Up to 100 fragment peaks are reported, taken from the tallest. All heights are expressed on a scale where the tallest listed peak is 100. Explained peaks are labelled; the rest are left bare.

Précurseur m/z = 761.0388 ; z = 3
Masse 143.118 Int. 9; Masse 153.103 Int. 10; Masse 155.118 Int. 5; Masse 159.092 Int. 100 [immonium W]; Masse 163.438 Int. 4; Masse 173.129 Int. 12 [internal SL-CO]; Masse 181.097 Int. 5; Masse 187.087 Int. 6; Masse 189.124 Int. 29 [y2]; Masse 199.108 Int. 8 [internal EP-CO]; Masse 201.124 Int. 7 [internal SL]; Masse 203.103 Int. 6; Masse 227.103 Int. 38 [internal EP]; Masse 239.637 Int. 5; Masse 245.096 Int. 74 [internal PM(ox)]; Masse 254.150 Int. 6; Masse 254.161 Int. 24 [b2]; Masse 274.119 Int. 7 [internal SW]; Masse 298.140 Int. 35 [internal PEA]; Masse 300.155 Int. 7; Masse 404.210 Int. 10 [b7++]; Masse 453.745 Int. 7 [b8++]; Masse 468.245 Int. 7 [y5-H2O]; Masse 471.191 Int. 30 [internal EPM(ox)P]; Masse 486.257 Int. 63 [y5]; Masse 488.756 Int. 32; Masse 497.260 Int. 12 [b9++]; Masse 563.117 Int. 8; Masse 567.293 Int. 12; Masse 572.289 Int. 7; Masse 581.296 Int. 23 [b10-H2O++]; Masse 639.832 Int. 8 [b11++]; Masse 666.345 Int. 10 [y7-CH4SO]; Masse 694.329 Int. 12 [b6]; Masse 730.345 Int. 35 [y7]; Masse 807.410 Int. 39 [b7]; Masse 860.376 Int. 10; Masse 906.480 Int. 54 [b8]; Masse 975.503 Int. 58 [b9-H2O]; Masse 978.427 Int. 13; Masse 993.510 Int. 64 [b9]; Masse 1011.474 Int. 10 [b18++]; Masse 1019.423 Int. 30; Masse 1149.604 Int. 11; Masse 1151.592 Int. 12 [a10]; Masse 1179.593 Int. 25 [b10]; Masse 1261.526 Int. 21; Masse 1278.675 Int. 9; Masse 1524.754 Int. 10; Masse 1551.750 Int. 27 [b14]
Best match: RPHDTSLVSWVGSEPM(ox)PEAGL
Certainty: near certain
Modified residues: oxidation on M16 | Formula: C99H153N27O33S | Calculated mass: 2280.0845 Da | Precursor mass error: +4.4 ppm | Matched intensity: 79% | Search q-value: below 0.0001 | Order not shown by the fragments: R1-P2, H3-S6, G12-E14, P15-M16, P17-E18, G20-L21

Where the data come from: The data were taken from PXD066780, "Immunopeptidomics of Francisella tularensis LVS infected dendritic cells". The peptides under study were measured in the absence of a protease digestion step. Note that the instrument was Q Exactive.